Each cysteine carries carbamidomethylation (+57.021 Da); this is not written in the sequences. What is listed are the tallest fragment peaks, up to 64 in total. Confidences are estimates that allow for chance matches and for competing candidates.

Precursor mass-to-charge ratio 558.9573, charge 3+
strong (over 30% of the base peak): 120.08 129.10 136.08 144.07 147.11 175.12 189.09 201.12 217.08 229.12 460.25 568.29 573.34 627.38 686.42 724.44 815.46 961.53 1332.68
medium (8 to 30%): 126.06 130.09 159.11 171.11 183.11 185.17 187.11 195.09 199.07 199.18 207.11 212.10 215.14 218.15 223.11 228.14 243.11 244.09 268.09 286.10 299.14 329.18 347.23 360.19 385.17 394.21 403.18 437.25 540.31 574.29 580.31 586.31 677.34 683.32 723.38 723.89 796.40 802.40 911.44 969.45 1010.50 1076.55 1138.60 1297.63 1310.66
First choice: DTSVLTNEEIINQAK [near certain]
Modified residues: none
Theoretical neutral mass: 1673.8472 Da
Mass error: +1.7 ppm
Explained intensity: 40%
Interpreted peaks: y1 147.11 | y2 218.15 | y4 460.25 | y5 573.34 | y6 686.42 | y7 815.46 | b2 217.08 | b4 403.18 | y1-H2O 129.10 | y1-NH3 130.09 | y2-NH3 201.12 | y3-NH3 329.18 | b2-H2O 199.07 | b3-H2O 286.10 | b4-H2O 385.17 | a2 189.09

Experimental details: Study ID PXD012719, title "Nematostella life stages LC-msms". Sample organism: Nematostella vectensis. Proteolysis was carried out with trypsin. Spectrometer: Q Exactive. Multiply charged fragments may be listed at their singly charged m/z, since the data were charge-deconvoluted.